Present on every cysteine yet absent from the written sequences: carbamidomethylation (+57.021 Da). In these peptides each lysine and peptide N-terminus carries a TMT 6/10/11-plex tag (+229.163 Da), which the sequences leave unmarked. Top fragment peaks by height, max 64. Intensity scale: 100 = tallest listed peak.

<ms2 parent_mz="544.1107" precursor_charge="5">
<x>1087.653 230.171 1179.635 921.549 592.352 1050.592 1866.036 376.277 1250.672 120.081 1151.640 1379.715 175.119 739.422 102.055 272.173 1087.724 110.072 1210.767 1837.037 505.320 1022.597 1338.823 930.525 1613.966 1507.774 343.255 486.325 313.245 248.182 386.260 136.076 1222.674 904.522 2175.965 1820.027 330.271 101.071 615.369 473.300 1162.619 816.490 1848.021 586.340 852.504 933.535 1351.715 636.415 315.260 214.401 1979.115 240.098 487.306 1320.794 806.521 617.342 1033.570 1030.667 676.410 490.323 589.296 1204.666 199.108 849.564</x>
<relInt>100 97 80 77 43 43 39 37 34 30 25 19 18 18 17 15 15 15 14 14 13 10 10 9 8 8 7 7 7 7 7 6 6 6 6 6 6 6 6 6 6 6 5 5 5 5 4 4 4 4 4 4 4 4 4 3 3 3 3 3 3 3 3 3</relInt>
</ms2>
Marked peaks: 376.277 [y1+ +K] | 505.320 [y2+ +E] | 592.352 [y3+ +S] | 739.422 [y4+ +F] | 852.504 [y5+ +L] | 636.415 [b3+ +RLH] | 806.521 [b5+ +GL] | 921.549 [b6+ +D] | 1050.592 [b7+ +E] | 1179.635 [b8+ +E] | 1250.672 [b9+ +A] | 1379.715 [b10+ +E] | 1507.774 [b11+ +Q] | 487.306 [y2-H2O+] | 1320.794 [y7-NH3+] | 676.410 [b4-NH3+] | 904.522 [b6-NH3+] | 1033.570 [b7-NH3+] | 1848.021 [b12-NH3+] | 1022.597 [a7+] | 1151.640 [a8+] | 1222.674 [a9+] | 1351.715 [a10+] | 486.325 [internal QK] | 615.369 [internal EQK] | 101.071 [imm Q] | 102.055 [imm E] | 110.072 [imm H] | 120.081 [imm F] | 230.171 [cleaved tag]
Sequences that fit:
1) RLHGLDEEAEQKLFSEK	almost certain, 99%
Formula: C112[13C]12H201N28[15N]3O36
Calculated mass: 2715.5164 Da
Explained intensity: 64%
Backbone bonds with an ion: 13 of 16
From protein: DNA replication licensing factor MCM4 (MCM4, P33991)
Taxon: Homo sapiens
Neutral mass: 2715.517 Da
Stretches of unproven order: R1-H3, G4-L5

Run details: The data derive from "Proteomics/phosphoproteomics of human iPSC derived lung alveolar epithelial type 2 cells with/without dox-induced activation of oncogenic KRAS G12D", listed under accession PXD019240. The sample derives from Homo sapiens. Sample conditions: strain: iPSC line with NKX2-1 GFP and SFTPC tdTomato reporters; material: iPSC-derived alveolar epithelial type 2 cells; genotype: doxycycline-inducible KRAS G12D in AAVS1; extract: whole proteome; tmt mix: doxycycline vs vehicle. Cleaved with trypsin. The measurements were made on Q Exactive HF-X. Where isotope peaks gave a fragment's charge, it was converted to its singly charged m/z.